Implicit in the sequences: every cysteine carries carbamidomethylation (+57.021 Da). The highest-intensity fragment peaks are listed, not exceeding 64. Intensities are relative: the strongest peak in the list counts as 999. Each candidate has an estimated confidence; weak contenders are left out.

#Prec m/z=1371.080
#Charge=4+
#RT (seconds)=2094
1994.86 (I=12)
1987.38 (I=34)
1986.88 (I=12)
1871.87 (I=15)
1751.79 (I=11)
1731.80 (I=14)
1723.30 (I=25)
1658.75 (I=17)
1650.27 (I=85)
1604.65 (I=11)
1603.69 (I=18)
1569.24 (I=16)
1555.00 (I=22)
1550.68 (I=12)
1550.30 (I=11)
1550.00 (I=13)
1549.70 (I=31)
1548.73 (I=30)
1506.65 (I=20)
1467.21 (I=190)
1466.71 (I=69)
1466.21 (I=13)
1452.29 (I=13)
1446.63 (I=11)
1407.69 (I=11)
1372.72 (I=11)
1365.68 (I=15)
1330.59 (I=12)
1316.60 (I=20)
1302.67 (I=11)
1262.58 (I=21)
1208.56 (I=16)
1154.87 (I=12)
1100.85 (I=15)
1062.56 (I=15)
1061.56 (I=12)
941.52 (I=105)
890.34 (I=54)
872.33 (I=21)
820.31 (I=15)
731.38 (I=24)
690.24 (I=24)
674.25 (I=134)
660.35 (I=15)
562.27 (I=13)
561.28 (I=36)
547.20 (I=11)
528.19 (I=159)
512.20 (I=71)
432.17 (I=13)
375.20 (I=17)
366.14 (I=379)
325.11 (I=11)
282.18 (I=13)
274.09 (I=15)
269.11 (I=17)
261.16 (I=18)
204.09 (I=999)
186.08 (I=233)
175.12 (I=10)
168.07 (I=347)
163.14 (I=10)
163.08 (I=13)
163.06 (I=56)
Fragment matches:
y3+ +GGK 261.16
y4+ +N 375.20
y5+ +W 561.28
y6+ +V 660.35
y7+ +A 731.38
y9+ +PI 941.52
b2+ +MH 269.11
b3+ +Y 432.17
b4+ +D 547.20
b7+ +QSQ 890.34
b7-H2O+ 872.33
HexNAc-2H2O 168.07
HexNAc-H2O 186.08
HexNAc 204.09
HexHexNAc 366.14
HexHexNAcFuc 512.20
Hex2HexNAc 528.19
Y1++ 1650.27
Y1+Fuc++ 1723.30
Y2++ 1751.79
Y5++ 1994.86
PIA internal 282.18
Match: MHYDQSQPPYYNVTAM[Oxidation]NVPIAVWNGGK with an N-glycan of about 2385 Da, composition not settled (90%)

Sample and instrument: Cleaved with trypsin. MS2 fragmentation method: HCD.